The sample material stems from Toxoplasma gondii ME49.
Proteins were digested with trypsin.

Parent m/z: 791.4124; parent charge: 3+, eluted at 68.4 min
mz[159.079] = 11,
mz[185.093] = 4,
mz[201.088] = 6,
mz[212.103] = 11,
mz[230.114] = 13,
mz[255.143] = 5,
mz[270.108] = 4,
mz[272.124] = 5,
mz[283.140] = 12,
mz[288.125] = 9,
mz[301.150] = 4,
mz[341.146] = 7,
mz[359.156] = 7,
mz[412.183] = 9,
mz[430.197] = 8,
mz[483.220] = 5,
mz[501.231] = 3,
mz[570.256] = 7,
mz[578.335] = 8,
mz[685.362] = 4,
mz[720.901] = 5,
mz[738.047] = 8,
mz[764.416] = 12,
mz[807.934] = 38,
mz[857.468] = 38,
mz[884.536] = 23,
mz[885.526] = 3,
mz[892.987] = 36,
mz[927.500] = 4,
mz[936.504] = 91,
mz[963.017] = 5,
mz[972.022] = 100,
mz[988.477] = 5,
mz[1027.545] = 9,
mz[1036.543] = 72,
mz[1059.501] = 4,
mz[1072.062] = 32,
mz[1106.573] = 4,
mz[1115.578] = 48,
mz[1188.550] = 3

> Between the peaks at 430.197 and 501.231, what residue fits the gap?
Taking the difference yields 71.034, in agreement with alanine (A), residue mass 71.037.

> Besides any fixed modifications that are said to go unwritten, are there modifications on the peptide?
Nope.

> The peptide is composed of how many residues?
It has 23 residues.

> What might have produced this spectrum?
AASAEASAVSSAVDRDPSLWLLR (confidence 99%)

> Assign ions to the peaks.
int PS 185.093
int AE 201.088
b3-H2O 212.103
b3 230.114
int AEA 272.124
b4-H2O 283.140
b4 301.150
int ASAE 359.156
b5-H2O 412.183
b5 430.197
b6-H2O 483.220
b6 501.231
b7-H2O 570.256
y9 2+ 578.335
y12 2+ 720.901
y13 2+ 764.416
y14 2+ 807.934
y15 2+ 857.468
y7 884.536
y16 2+ 892.987
y17-H2O 2+ 927.500
y17 2+ 936.504
y18-H2O 2+ 963.017
y18 2+ 972.022
y19-H2O 2+ 1027.545
y19 2+ 1036.543
y20 2+ 1072.062
y21-H2O 2+ 1106.573
y21 2+ 1115.578

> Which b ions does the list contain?
b3, b4, b5 and b6.

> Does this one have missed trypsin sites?
Missed cleavages: 1; C-terminal to R15.

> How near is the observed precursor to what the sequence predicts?
The m/z calculates to 791.4117, so the error is +0.9 ppm.

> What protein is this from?
G protein gamma domain-containing protein (TGME49_252880, S8FDT0), residues 476 to 498.